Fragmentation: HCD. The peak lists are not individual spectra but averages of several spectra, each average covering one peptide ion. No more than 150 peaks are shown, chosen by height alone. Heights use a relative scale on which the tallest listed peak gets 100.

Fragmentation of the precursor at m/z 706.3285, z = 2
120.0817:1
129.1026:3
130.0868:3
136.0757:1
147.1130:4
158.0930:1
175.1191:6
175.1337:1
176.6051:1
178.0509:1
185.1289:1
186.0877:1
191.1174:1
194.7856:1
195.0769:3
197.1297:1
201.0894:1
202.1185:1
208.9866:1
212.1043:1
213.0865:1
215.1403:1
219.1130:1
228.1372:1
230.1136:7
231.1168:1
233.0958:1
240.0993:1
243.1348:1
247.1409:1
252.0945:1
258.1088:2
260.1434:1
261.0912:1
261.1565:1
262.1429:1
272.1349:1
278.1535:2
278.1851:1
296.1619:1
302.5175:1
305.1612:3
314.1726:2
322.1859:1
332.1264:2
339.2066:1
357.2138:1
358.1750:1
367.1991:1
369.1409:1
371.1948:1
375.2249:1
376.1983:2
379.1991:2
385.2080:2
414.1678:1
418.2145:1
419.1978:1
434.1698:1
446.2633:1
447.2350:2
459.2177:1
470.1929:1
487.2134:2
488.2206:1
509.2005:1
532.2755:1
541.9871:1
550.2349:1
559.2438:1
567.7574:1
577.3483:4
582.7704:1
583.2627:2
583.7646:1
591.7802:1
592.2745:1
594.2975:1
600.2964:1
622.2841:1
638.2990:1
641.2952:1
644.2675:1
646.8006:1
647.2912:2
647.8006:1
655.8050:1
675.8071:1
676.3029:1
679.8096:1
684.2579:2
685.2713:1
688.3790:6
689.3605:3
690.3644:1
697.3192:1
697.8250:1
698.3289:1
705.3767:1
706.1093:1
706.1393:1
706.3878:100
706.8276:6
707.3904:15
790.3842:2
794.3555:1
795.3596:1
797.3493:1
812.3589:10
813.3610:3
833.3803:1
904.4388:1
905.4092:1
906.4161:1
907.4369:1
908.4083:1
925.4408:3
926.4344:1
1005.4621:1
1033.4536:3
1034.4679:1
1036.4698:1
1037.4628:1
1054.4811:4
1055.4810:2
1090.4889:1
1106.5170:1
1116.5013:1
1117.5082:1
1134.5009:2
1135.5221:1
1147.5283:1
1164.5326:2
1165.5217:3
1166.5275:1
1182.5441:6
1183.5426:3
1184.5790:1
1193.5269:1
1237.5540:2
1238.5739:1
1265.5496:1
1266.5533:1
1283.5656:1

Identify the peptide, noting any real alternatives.
TQQEIPNAETMK, carrying a sodium ion in place of a proton (+21.982 Da) at an undetermined site
Est. probability: 0.99

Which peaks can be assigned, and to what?
y1 147.1130; y2 278.1535; y3 379.1991; y7 812.3589; y8 925.4408; y9 1054.4811; y10 1182.5441; y10(2+) 591.7802; y11(2+) 655.8050; b2 230.1136; b3 358.1750; b4 487.2134; b5 600.2964; b9 1033.4536; b10 1134.5009; b11 1265.5496; y1-18 129.1026; y1-17 130.0868; y2-18 260.1434; y8-18 907.4369; y8-17 908.4083; y9-18 1036.4698; y10-18 1164.5326; y10-17 1165.5217; y10-18(2+) 582.7704; y11-18(2+) 646.8006; y11-17(2+) 647.2912; b2-18 212.1043; b2-17 213.0865; b4-17 470.1929; b5-17 583.2627; b7-17 794.3555; b10-18 1116.5013; a2 202.1185; a4 459.2177; a9 1005.4621; a10 1106.5170; a11 1237.5540; p-18(2+) 697.3192; p-17(2+) 697.8250; internal-NA-28 158.0930; internal-NA 186.0877; internal-EI-28 215.1403; internal-TM 233.0958; internal-QE-18 240.0993; internal-EI 243.1348; internal-QE 258.1088; internal-QEI 371.1948; internal-PNAE[Cation:Na] 434.1698; b2 isotope 231.1168; b4 isotope 488.2206; y10(2+) isotope 592.2745; y11-17(2+) isotope 647.8006; p-17(2+) isotope 698.3289; b7-17 isotope 795.3596; y7 isotope 813.3610; y8 isotope 926.4344; b9 isotope 1034.4679; y9-18 isotope 1037.4628; y9 isotope 1055.4810; b10-18 isotope 1117.5082; b10 isotope 1135.5221; y10-17 isotope 1166.5275; y10 isotope 1183.5426; a11 isotope 1238.5739; b11 isotope 1266.5533

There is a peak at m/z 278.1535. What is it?
The annotation at m/z 278.1535 is y2, which stands for the last 2 residues (MK), charge 1+.

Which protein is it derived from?
Uridine phosphorylase (udp, P12758), residues 224 to 235.

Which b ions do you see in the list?
b2, b3, b4, b5, b9, b10 and b11.